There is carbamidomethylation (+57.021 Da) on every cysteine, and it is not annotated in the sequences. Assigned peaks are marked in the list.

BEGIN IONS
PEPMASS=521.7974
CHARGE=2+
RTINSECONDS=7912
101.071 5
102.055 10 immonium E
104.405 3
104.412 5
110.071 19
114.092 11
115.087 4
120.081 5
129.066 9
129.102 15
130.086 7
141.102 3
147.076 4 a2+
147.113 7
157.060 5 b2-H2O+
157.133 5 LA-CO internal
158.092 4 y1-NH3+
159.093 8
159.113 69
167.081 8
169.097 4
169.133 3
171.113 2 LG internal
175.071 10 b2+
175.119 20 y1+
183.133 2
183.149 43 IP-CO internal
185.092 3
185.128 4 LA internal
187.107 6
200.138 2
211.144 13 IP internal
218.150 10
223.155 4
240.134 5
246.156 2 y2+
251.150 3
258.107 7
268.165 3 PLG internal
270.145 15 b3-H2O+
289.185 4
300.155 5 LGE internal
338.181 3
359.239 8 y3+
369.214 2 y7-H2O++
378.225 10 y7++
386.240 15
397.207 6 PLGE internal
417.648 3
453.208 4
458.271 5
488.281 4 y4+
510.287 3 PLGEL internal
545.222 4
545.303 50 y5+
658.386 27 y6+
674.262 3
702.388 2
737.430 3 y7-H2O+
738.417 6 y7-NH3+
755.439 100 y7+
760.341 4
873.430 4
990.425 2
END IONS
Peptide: SSIPLGELAR
Confidence: 99%
Next best: none close
Modified residues: none
Mass error: -1.5 ppm
Intensity explained: 57%
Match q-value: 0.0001
Protein's organism: Bordetella bronchiseptica
Measured neutral mass: 1041.580 Da
Order taken from the database: none

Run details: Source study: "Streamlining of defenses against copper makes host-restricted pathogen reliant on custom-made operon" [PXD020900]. The sample originates from Bordetella bronchiseptica. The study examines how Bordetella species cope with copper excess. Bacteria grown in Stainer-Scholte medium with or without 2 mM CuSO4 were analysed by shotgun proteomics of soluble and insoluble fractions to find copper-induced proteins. Experimental condition: material: cells; medium: Stainer-Scholte medium. Proteins were subjected to digestion with trypsin. Which instrument? Q Exactive.